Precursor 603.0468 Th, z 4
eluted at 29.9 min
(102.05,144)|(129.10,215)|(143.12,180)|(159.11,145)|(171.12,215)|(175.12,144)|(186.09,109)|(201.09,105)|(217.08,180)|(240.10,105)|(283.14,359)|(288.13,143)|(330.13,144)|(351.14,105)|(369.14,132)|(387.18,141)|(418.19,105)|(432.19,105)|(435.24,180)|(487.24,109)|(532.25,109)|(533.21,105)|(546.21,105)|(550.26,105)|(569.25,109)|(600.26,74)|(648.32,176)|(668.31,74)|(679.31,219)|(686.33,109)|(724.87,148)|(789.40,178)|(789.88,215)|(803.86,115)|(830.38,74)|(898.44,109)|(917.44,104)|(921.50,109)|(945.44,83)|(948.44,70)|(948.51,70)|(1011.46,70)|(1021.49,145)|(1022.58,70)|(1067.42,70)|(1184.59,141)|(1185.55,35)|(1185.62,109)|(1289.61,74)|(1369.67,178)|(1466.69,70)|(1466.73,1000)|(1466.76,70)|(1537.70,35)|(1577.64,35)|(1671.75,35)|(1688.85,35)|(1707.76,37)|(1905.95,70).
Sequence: GLVSEAEEQPGQYTIKEDC(+57.02)KK [90%]
Formula: C102H165N27O38S | Monoisotopic mass: 2408.1530 Da | Mass error: +2.1 ppm | Bond coverage: 8 of 20 | Measured neutral mass: 2408.158 Da | Residues whose order the peaks leave open: G1-L2, V3-E7, E8-Q9, G11-Q12, Y13-K16, C19-K21
Matched peaks: 435.24 = y3, 550.26 = y4, 679.31 = y5, 1184.59 = y9, 1369.67 = y11, 1466.73 = y12, 171.12 = b2, 686.33 = b7, 129.10 = y1-18, 532.25 = y4-18, 789.40 = y6-18, 648.32 = y10-17^2, 724.87 = y12-18^2, 143.12 = a2, 330.13 = int(EAE), 102.05 = immonium E

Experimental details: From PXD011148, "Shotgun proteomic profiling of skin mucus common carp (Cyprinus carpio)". Species sampled: Cyprinus carpio. Sample details: material: skin mucus; treatment: non-exposed control; group: non-exposed control. Peptides were generated by digestion with trypsin. Instrument | TripleTOF 5600.